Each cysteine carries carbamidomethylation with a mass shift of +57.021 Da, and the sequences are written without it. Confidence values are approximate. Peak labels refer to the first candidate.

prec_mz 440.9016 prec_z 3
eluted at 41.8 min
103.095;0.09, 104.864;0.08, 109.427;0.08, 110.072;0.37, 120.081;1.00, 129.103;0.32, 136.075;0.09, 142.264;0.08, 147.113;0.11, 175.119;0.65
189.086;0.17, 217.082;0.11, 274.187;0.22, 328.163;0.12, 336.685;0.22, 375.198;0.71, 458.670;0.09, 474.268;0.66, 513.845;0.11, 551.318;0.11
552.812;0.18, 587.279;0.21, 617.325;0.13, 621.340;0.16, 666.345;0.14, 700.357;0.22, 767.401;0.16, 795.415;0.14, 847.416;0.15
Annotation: y1 at 175.119; y3 at 375.198; y4 at 474.268; y5 at 621.340; y9(2+) at 552.812; b2 at 217.082; b5 at 587.279; b6 at 700.357; a2 at 189.086; immonium F at 120.081
Top candidate: SEVRDLFVAER, secure
Modified residues: none
Formula: C57H93N17O19
Mass error: -0.3 ppm
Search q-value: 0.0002
Protein: Rho guanine nucleotide exchange factor 12 (ARHGEF12, Q9NZN5)
Protein positions: 1203-1213
Organism: Homo sapiens

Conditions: Species sampled: Homo sapiens. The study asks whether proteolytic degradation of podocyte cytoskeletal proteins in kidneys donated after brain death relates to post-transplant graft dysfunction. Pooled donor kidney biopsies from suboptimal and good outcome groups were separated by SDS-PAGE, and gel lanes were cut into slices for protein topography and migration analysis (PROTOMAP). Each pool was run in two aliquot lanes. Proteins were subjected to digestion with trypsin. Spectra were acquired on Q Exactive HF.